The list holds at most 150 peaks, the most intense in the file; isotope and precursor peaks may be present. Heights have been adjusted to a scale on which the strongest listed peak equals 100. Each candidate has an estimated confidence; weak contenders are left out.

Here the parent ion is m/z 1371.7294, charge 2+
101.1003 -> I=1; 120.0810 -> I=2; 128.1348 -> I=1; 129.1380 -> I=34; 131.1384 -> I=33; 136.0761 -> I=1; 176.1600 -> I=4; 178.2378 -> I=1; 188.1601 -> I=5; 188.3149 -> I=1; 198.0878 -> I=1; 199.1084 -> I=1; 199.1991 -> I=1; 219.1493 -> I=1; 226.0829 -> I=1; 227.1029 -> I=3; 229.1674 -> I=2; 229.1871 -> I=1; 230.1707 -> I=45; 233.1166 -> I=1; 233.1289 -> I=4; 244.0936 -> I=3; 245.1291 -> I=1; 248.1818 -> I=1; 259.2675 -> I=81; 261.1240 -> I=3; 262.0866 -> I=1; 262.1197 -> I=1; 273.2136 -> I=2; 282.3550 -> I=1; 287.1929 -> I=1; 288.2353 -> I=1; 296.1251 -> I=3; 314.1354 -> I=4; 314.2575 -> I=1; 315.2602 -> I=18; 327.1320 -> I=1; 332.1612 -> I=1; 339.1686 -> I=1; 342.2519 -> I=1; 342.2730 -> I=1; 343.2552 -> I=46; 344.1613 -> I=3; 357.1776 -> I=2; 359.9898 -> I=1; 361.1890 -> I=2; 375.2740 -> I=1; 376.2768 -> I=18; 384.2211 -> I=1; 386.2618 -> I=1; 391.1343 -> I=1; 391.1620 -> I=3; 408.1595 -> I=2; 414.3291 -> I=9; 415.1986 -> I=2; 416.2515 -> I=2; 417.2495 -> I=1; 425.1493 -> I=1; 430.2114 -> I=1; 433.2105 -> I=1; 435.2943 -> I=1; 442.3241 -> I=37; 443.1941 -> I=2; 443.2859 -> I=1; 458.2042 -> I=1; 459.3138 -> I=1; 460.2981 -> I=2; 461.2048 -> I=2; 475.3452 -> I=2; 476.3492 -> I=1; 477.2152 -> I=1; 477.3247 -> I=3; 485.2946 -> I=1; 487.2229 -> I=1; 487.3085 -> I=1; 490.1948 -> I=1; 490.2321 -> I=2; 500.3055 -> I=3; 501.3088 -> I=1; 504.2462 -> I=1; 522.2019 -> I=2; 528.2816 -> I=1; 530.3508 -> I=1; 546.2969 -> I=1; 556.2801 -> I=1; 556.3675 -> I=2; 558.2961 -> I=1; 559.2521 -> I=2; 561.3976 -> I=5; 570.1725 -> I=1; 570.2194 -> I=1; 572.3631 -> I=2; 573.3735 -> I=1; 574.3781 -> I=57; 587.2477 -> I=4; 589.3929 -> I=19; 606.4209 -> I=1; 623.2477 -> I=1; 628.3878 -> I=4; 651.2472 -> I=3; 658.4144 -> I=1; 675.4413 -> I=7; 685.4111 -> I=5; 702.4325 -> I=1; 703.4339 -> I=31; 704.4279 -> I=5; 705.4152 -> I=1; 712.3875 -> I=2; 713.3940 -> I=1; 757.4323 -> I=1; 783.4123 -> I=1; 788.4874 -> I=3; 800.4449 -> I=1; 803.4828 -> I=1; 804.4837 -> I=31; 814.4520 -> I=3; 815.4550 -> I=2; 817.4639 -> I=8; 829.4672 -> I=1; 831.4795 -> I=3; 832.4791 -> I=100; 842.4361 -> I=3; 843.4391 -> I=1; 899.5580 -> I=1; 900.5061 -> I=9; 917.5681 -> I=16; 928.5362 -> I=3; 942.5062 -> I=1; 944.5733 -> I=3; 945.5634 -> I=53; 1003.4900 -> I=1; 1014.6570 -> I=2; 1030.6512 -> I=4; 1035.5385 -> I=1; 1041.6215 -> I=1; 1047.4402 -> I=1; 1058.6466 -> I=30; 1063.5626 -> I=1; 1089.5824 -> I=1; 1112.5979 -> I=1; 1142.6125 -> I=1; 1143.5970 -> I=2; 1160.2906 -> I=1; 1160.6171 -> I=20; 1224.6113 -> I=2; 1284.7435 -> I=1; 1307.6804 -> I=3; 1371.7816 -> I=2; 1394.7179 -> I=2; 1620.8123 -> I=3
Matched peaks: 376.2768: y1, 477.3247: y2, 574.3781: y3, 817.4639: y5, 1224.6113: y8, 343.2552: b1, 442.3241: b2, 589.3929: b3, 703.4339: b4, 832.4791: b5, 945.5634: b6, 1058.6466: b7, 1284.7435: b9, 459.3138: y2-H2O, 460.2981: y2-NH3, 556.3675: y3-H2O, 685.4111: y4-H2O, 800.4449: y5-NH3, 900.5061: y6-CH4SO, 1063.5626: y7-CH4SO, 1160.6171: y8-CH4SO, 1307.6804: y9-CH4SO, 1394.7179: y10-CH4SO, 1620.8123: y12-CH4SO, 928.5362: b6-NH3, 1041.6215: b7-NH3, 315.2602: a1, 414.3291: a2, 561.3976: a3, 675.4413: a4, 804.4837: a5, 917.5681: a6, 1030.6512: a7, 199.1084: internal-PT, 226.0829: internal-NE-H2O, 227.1029: internal-PE, 233.1289: internal-PY-CO, 244.0936: internal-NE, 245.1291: internal-FP, 261.1240: internal-PY, 262.0866: internal-M[Oxidation]N, 262.1197: internal-FN, 296.1251: internal-PES-H2O, 314.1354: internal-PES, 332.1612: internal-SFP, 339.1686: internal-NEI-H2O, 357.1776: internal-NEI, 361.1890: internal-VFN, 391.1620: internal-FNE, 408.1595: internal-PYM[Oxidation], 425.1493: internal-YM[Oxidation]N, 461.2048: internal-PESF, 490.2321: internal-VFNE, 504.2462: internal-FNEI, 522.2019: internal-PYM[Oxidation]N, 651.2472: internal-PYM[Oxidation]NE, 120.0810: imm(F), 136.0761: imm(Y), 230.1707: whole tag, 128.1348: reporter, 129.1380: reporter, 131.1384: reporter
Assignment: [TMT6plex]-LVFNEILPESFPYM[Oxidation]NEPTK[TMT6plex] (prob. 99%)
Theoretical neutral mass: 2741.4392 Da
Precursor error: +1.8 ppm
Bond coverage: 13 of 18
Protein: DNA-directed RNA polymerase subunit beta' (rpoC, P37871)
Species: Bacillus subtilis

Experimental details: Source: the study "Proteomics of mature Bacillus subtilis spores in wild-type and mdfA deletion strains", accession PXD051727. Biological source: Bacillus subtilis PY79. Recorded for this sample: strain: PY79; material: mature spores; extract: high pH reversed-phase peptide fraction; fraction: 5. Proteolytic enzyme: trypsin. For these measurements the instrument was Orbitrap Fusion.